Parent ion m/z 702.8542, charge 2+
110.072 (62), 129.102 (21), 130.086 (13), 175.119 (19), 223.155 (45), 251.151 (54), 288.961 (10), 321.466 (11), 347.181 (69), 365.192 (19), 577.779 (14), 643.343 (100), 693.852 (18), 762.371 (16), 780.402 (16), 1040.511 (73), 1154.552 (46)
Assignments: 175.119 = y1+ +R; 643.343 = y5+; 780.402 = y6+ +H; 1040.511 = y8+ +PY; 1154.552 = y9+ +N; 577.779 = y9++; 251.151 = b2+ +HL; 365.192 = b3+ +N; 762.371 = b6+ +PYH; 347.181 = b3-H2O+; 223.155 = a2+; 693.852 = parent-H2O++; 110.072 = H immonium
Candidate sequences: {"HLNPYHPPHHR": "near certain, 99%"}
Mods: none; Chemical formula: C64H89N23O14; Theoretical neutral mass: 1403.6959 Da; Precursor mass error: -1.5 ppm; Backbone bonds with an ion: 5 of 10; Measured neutral mass: 1403.694 Da

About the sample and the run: Taxon: Methylocystis hydrogenophila. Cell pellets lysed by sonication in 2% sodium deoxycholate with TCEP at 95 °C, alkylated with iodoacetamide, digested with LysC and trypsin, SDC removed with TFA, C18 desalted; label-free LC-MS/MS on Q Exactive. Experimental condition: strain: SC2; material: cells. Peptides were generated by digestion with trypsin. The mass spectrometer used for acquisition was Q Exactive.